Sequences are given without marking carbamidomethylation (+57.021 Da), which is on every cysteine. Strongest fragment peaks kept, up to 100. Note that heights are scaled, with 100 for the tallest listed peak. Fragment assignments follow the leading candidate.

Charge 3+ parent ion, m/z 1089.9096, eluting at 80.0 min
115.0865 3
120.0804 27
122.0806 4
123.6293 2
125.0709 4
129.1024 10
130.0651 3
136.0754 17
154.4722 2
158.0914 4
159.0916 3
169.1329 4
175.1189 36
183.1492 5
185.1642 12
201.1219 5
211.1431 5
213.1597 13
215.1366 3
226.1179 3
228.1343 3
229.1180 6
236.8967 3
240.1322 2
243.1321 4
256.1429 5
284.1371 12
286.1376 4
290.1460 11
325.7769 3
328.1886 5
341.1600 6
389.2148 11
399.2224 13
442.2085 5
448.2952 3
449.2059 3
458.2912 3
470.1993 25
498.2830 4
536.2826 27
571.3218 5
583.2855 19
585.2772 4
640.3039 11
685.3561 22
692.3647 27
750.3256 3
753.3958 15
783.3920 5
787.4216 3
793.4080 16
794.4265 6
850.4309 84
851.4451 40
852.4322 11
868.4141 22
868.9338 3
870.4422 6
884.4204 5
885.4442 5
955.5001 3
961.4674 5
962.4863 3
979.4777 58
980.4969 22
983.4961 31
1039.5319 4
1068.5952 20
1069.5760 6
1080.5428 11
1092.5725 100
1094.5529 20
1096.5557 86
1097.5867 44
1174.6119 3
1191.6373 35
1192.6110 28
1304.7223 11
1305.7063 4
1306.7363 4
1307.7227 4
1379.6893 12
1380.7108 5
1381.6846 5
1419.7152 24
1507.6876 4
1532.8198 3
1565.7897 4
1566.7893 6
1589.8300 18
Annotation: 120.0804 [imm(F)]; 158.0914 [y1-NH3]; 159.0916 [imm(W)]; 175.1189 [y1]; 183.1492 [int(LP-CO)]; 185.1642 [a2]; 201.1219 [int(ID-CO)]; 211.1431 [int(LP)]; 213.1597 [b2]; 228.1343 [int(NL)]; 229.1180 [int(ID)]; 243.1321 [int(EL)]; 256.1429 [int(PW-CO)]; 284.1371 [int(PW)]; 286.1376 [int(GID)]; 290.1460 [y2]; 328.1886 [int(DLV)]; 341.1600 [int(PWG)]; 389.2148 [y3]; 399.2224 [int(LGID)]; 536.2826 [y4]; 571.3218 [b5]; 583.2855 [int(PWGEL)]; 685.3561 [b6]; 692.3647 [y6]; 783.3920 [b14++]; 793.4080 [y7]; 850.4309 [y8]; 851.4451 [b8-H2O]; 852.4322 [b8-NH3]; 955.5001 [a9]; 961.4674 [y9-H2O]; 979.4777 [y9]; 983.4961 [b9]; 1092.5725 [y10]; 1096.5557 [b10]; 1174.6119 [y11-NH3]; 1191.6373 [y11]; 1304.7223 [y12]; 1379.6893 [b12]; 1419.7152 [b13-NH3]; 1532.8198 [y14]; 1565.7897 [b14]; 1566.7893 [b14 13C]; 1589.8300 [y15]
Candidate peptides:
- IVSDRNPSNLPWGELGIDLVIEGTGVFVDR	confident, 99%
Elemental formula: C146H231N39O46
Precursor mass error: +4.1 ppm
Intensity explained: 69%
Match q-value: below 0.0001
Observed mass: 3266.707 Da

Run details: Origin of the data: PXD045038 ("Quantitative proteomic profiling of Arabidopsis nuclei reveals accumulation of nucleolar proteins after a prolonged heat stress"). Sampled organism(s): Arabidopsis thaliana. Sample conditions: strain: Col-0; material: seedling nuclei; time: 15-day-old seedlings; medium: MS medium with 1% sucrose; extract: nuclear protein extract. The sample was digested using trypsin. The measurements were made on Q Exactive Plus.